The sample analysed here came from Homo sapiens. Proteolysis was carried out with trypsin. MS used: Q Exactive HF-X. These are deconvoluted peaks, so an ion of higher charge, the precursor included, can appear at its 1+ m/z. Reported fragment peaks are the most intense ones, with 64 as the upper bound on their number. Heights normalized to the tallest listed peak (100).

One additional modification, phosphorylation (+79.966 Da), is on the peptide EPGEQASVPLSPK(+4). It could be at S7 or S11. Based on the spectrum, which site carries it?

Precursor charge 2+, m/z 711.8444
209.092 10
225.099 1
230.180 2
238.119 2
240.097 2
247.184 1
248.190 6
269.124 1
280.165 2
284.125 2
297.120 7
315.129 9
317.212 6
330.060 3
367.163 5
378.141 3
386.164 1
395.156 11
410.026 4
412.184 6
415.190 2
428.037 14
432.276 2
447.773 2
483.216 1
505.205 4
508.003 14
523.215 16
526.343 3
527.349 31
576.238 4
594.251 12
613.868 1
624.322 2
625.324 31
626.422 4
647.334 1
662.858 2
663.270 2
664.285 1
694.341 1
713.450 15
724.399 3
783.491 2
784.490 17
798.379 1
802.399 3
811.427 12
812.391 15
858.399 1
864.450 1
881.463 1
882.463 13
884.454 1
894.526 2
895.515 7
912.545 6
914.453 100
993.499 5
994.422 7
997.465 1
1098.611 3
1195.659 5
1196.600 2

y3 at 415.190, y5 at 625.324 and y6 at 724.399: consistent with S11, not with S7. The modification is on S11: EPGEQASVPLS(ph)PK(+4).

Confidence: 0.99
Annotated peaks: 248.190 y2, 415.190 y3, 625.324 y5, 724.399 y6, 811.427 y7, 882.463 y8, 1196.600 y11, 647.334 y12(2+), 284.125 b3, 798.379 b8, 230.180 y2-H2O, 317.212 y3-H3PO4, 527.349 y5-H3PO4, 626.422 y6-H3PO4, 713.450 y7-H3PO4, 784.490 y8-H3PO4, 864.450 y8-H2O, 912.545 y9-H3PO4, 993.499 y9-NH3, 1098.611 y11-H3PO4, 1195.659 y12-H3PO4, 209.092 b2-H2O, 395.156 b4-H2O, 523.215 b5-H2O, 594.251 b6-H2O, 662.858 precursor-H3PO4(2+), 297.120 GEQ-H2O internal, 315.129 GEQ internal, 378.141 PLS(ph) internal, 386.164 GEQA internal, 412.184 PGEQ internal, 483.216 PGEQA internal